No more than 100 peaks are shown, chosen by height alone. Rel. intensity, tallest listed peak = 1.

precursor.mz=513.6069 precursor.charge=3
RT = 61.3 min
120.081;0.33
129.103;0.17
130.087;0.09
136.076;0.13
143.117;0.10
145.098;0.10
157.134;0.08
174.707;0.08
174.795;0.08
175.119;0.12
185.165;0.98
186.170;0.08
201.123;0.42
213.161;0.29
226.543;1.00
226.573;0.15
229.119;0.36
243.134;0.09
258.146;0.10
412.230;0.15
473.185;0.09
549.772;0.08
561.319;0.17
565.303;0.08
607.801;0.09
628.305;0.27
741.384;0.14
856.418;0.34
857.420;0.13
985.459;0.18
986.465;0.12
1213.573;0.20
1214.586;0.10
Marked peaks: 412.230 -> y3+ +HQK; 628.305 -> y5+ +SE; 741.384 -> y6+ +I; 856.418 -> y7+ +D; 985.459 -> y8+ +E; 549.772 -> y9++ +L; 1213.573 -> y10+ +D; 213.161 -> b2+ +LV; 129.103 -> y1-H2O+; 130.087 -> y1-NH3+; 258.146 -> y2-NH3+; 185.165 -> a2+; 201.123 -> int(IS); 229.119 -> int(ID); 243.134 -> int(LE); 473.185 -> int(DLED); 186.170 -> a2+ iso1; 857.420 -> y7+ iso1; 986.465 -> y8+ iso1; 1214.586 -> y10+ iso1
Putative peptide: LVIDLEDISEHQK
Reliability: very strong
Explained intensity: 63%
Backbone bonds with an ion: 8 of 12
Order not shown by the fragments: L1-V2, S9-E10, H11-K13

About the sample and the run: Material from Fomitopsis pinicola was analysed. Digested with trypsin. Tandem mass spectra were obtained on Orbitrap Exploris 480.